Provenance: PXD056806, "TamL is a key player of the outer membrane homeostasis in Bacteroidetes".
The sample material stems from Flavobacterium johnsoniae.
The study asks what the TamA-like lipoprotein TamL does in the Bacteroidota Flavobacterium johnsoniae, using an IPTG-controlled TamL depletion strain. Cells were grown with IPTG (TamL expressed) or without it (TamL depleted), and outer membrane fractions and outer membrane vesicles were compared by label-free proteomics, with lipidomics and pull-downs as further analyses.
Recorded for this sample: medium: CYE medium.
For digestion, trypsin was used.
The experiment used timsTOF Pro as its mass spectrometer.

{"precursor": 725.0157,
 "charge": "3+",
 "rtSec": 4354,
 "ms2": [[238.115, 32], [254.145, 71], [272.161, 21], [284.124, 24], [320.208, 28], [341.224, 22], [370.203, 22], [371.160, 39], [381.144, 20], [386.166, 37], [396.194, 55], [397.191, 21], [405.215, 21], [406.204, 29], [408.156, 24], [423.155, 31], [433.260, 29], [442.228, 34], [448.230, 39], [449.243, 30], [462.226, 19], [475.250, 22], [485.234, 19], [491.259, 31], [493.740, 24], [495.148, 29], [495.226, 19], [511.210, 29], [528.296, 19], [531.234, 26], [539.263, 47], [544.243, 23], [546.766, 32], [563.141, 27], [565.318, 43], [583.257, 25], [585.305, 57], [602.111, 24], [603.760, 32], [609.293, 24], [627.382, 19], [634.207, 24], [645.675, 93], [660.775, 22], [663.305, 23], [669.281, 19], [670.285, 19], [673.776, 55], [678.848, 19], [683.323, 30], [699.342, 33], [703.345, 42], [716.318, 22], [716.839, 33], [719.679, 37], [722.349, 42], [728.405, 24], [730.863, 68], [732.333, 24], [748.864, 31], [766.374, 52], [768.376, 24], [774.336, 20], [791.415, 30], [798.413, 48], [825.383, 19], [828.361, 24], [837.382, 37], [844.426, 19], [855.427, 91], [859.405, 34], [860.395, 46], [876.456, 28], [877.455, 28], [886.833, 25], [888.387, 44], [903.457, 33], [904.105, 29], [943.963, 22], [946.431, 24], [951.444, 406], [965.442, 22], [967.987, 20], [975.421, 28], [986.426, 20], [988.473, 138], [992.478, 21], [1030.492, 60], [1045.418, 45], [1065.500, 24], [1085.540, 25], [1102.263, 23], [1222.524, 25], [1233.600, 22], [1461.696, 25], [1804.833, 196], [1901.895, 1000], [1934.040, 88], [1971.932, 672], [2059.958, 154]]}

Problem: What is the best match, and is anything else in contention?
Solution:
1. ISAPSADAPMFVMGVNHETAK, probability 0.99

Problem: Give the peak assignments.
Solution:
ion	m/z
y18	1901.90
y18^2	951.44
y17	1804.83
y20	2059.96
y8	855.43
y13^2	730.86
y20^2	1030.49
y5	585.31
y14^2	766.37
y7	798.41
y13-NH3^2	722.35
y16^2	859.41
y6	699.34
y10	1085.54
y9^2	493.74
DAP internal	284.12
b3	272.16
y9-NH3^2	485.23

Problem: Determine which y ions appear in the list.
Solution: y5, y6, y7, y8, y9, y10, y13, y14, y16, y17, y18 and y20.